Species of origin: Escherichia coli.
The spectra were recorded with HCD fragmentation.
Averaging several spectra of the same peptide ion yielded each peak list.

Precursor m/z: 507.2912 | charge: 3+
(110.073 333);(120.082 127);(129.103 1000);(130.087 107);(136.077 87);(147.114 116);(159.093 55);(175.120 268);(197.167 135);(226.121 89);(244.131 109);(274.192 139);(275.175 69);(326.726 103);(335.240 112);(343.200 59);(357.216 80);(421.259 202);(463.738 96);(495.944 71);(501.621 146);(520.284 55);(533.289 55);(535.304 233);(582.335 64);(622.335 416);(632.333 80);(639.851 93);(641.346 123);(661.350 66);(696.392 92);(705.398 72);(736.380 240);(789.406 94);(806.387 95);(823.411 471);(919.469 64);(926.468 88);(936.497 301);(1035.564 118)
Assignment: KIDKVLSNSNFVR
Confidence: 99%
Intensity explained: 52%
Assignments: [(823.411, "y7"), (622.335, "y5"), (936.497, "y8"), (175.120, "y1"), (736.380, "y6"), (535.304, "y4"), (421.259, "y3"), (501.621, "prec-NH3+++"), (274.192, "y2"), (120.082, "immonium F"), (1035.564, "y9"), (244.131, "int(DK)"), (806.387, "y7-NH3"), (639.851, "y11++"), (696.392, "y12++"), (357.216, "b3"), (919.469, "y8-NH3"), (582.335, "y10++"), (343.200, "int(DKV)")]